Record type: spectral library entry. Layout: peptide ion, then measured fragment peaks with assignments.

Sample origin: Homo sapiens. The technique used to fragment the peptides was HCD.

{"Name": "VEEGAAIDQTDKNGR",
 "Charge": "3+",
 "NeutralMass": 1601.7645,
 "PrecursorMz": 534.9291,
 "peaks": [[102.06, 20.6, "Imm-E"], [113.11, 27.2], [114.11, 30.1], [117.11, 38.3], [121.12, 32.0], [129.10, 32.2], [136.08, 11.6], [147.11, 26.1], [167.06, 11.8], [171.15, 75.9], [175.12, 39.2, "y1"], [199.14, 23.3], [200.10, 14.1, "internal GAA"], [201.12, 76.3, "a2"], [201.18, 19.3], [218.15, 20.4], [219.19, 19.0], [222.68, 16.3], [222.70, 10.1], [222.71, 11.0], [226.12, 6.2], [229.12, 56.6, "b2"], [231.10, 13.5], [235.14, 10.2], [244.09, 8.8], [258.11, 13.9, "internal EGA"], [283.14, 11.3], [289.13, 13.8], [298.10, 10.5], [299.06, 55.6], [300.12, 15.3], [305.18, 32.8], [311.14, 6.3], [317.13, 16.1], [329.15, 15.7, "internal EGAA"], [353.15, 7.0], [369.14, 12.0], [371.16, 9.6], [401.20, 11.4, "y7-17(2+)"], [406.23, 17.4], [415.04, 12.0], [419.24, 31.1], [425.24, 25.0], [467.22, 25.7, "y8(2+)"], [474.28, 18.3, "y4"], [516.89, 79.0], [517.26, 100.0], [523.77, 22.6, "y9(2+)"], [559.29, 24.2, "y10(2+)"], [623.31, 20.3, "y12(2+)"], [678.83, 11.9, "y13-18(2+)"], [679.33, 12.1, "y13-18(2+) isotope"], [687.83, 16.6, "y13(2+)"], [690.35, 21.2, "y6"], [700.91, 16.6], [746.42, 19.8], [754.29, 6.2], [763.45, 85.1], [818.41, 20.8, "y7"], [869.31, 29.3], [870.31, 34.9], [872.40, 11.4], [933.44, 61.3, "y8"], [1046.53, 21.5, "y9"]]}
Probability correct: 99%

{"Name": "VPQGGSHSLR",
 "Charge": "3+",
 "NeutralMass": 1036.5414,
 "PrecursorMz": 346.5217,
 "peaks": [[110.07, 22.1, "Imm-H"], [115.09, 28.2], [117.07, 6.2], [120.08, 15.0], [127.09, 4.0], [129.10, 27.6], [136.08, 6.8], [137.24, 4.0], [147.11, 6.3], [158.09, 11.8, "y1-17"], [168.08, 8.0], [173.13, 4.5, "internal SL-28"], [175.12, 53.1, "y1"], [197.13, 6.1, "b2"], [198.12, 20.0, "internal PQ-28"], [201.12, 4.7, "internal SL"], [225.10, 4.5, "internal SH"], [225.95, 3.9], [226.12, 28.7, "internal PQ"], [242.73, 4.1], [247.65, 14.8, "y4-18(2+)"], [256.65, 40.6, "y4(2+)"], [268.63, 17.8], [288.20, 21.2, "y2"], [291.16, 7.3, "y5-18(2+)"], [300.17, 13.3, "y5(2+)"], [302.15, 4.1], [307.50, 7.0], [307.82, 4.7], [311.15, 5.6], [313.50, 27.1, "y9(3+)"], [328.68, 15.3, "y6(2+)"], [329.20, 7.5], [348.18, 12.6, "y7-18(2+)"], [357.19, 44.4, "y7(2+)"], [375.24, 79.3, "y3"], [403.70, 30.5], [408.16, 4.2], [412.21, 45.4, "y8-18(2+)"], [412.70, 100.0, "y8-17(2+)"], [421.22, 8.5, "y8(2+)"], [422.18, 13.8], [449.26, 6.7], [450.18, 6.4], [452.23, 12.0], [469.75, 7.3, "y9(2+)"], [512.29, 20.8, "y4"], [534.17, 4.3], [537.21, 10.8], [577.36, 8.1], [599.33, 10.2, "y5"], [632.27, 4.0], [656.35, 19.8, "y6"], [660.35, 12.4], [696.34, 4.5, "y7-17"], [697.40, 4.2], [705.94, 5.6], [713.37, 87.5, "y7"], [770.32, 4.1], [823.41, 6.2, "y8-18"], [824.40, 12.5, "y8-17"], [828.10, 3.9], [841.43, 40.0, "y8"], [924.46, 4.5]]}
Probability correct: 99%